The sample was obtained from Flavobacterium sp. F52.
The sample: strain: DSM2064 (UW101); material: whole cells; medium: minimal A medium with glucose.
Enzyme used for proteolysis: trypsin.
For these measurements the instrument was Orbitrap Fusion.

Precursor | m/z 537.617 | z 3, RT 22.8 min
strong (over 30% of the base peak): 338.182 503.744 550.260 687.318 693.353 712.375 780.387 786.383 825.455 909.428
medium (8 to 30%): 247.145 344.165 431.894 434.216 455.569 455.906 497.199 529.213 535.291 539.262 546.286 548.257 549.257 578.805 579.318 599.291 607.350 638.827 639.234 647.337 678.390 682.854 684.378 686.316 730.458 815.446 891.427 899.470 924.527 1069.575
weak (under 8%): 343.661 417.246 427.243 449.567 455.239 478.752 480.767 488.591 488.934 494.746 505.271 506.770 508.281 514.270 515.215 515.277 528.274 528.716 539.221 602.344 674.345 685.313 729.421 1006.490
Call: FVAHSGLIVHPDYR, probability 99%
PTMs: none
Calculated mass: 1609.8365 Da
Matched intensity: 45%
Backbone bonds with an ion: 10 of 13
Neutral mass: 1609.829 Da
Order not fixed by the main ion series: F1-V2, P11-D12, Y13-R14
Fragment assignments: {"550.260": "y4", "687.318": "y5", "338.182": "y2", "786.383": "y6", "825.455": "b8", "712.375": "b7", "578.805": "y10^2+", "647.337": "y11^2+", "684.378": "a7", "924.527": "b9", "899.470": "y7", "431.894": "y11^3+", "344.165": "y5^2+", "455.569": "y12^3+", "682.854": "y12^2+", "535.291": "y9^2+", "638.827": "y11-17^2+", "599.291": "b6", "1069.575": "y9", "247.145": "b2", "674.345": "y12-17^2+", "427.243": "a4", "455.239": "b4"}